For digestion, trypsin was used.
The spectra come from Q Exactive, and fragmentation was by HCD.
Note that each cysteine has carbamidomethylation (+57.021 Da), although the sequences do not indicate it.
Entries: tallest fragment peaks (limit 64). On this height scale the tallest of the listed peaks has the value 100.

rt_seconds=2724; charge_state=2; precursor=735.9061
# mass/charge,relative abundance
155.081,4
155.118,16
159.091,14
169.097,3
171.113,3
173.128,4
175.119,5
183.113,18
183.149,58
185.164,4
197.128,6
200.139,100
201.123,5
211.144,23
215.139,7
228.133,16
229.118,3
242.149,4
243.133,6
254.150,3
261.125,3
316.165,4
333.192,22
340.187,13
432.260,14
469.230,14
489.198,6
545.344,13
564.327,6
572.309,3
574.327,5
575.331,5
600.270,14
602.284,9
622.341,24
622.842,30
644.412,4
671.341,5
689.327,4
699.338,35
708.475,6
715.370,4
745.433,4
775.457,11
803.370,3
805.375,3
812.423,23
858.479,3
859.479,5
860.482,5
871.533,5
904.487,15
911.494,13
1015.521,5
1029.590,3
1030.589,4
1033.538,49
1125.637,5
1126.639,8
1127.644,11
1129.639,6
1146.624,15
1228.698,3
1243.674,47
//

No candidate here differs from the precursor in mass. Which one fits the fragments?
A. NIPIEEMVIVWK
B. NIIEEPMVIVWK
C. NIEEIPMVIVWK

Choice A (NIPIEEMVIVWK).

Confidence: high, 99%
Assignments:
159.09 → immonium W
183.15 → internal IP-CO
200.14 → a2
211.14 → internal IP
215.14 → internal IE-CO
228.13 → b2
243.13 → internal IE
316.17 → y2-NH3
333.19 → y2
340.19 → internal PIE
432.26 → y3
469.23 → internal PIEE
489.20 → internal EEMV
545.34 → y4
600.27 → internal PIEEM
622.34 → y10²⁺
622.84 → y10²⁺+i
644.41 → y5
699.34 → internal PIEEMV
775.46 → y6
904.49 → y7
1015.52 → y8-H2O
1033.54 → y8
1146.62 → y9
1243.67 → y10